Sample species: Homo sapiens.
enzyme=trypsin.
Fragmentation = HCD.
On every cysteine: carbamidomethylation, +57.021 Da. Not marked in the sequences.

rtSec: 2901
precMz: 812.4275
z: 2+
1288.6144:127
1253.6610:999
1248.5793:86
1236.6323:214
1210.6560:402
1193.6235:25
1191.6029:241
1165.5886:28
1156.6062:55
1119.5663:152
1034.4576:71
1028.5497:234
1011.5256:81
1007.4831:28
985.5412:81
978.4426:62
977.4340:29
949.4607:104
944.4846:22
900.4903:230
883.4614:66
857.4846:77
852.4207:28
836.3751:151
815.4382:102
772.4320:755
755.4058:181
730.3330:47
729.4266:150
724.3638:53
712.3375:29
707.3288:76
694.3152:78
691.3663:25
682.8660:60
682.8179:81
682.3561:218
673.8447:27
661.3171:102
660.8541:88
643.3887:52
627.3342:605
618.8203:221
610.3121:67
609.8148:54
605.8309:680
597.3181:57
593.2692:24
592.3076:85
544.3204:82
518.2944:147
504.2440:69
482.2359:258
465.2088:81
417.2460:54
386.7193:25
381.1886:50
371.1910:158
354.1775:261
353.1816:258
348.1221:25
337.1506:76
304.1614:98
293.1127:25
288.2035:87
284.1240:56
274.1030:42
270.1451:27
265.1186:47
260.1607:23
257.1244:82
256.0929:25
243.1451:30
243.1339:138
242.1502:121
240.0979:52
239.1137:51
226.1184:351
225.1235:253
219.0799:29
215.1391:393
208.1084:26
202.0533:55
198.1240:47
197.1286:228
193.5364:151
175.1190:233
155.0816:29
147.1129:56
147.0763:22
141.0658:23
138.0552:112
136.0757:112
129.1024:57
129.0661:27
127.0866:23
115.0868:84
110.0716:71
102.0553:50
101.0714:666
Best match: ELQPQQQPR[Deamidated]TIER
Assignment confidence: confident, 99%
Chemical formula: C68H114N22O24
Calculated mass: 1622.8376 Da
Precursor error: +1.7 ppm
Backbone bonds with an ion: 10 of 12
From protein: Afadin (AFDN, P55196)
Observed mass: 1622.840 Da
Ion assignments: y10 at 1253.6610, y6 at 772.4320, immonium Q at 101.0714, y10^2+ at 627.3342, a2 at 215.1391, internal-QP at 226.1184, internal-QPQ at 354.1775, internal-QPQQ at 482.2359, b3-18 at 353.1816, b2-18 at 225.1235, y8 at 1028.5497, y1 at 175.1190, y7 at 900.4903, y10-17^2+ at 618.8203, y11-18^2+ at 682.3561, y10-17 at 1236.6323, y6-17 at 755.4058, b3 at 371.1910, y4 at 518.2944, b2 at 243.1339, internal-LQ at 242.1502, y2 at 304.1614, b11^2+ at 660.8541, internal-QQ at 257.1244, y8-17 at 1011.5256, y7-17 at 883.4614, y9 at 1156.6062, y3 at 417.2460, b6 at 724.3638, a1 at 102.0553, internal-QP-28 at 198.1240, b7 at 852.4207, y6^2+ at 386.7193, y11^2+ at 691.3663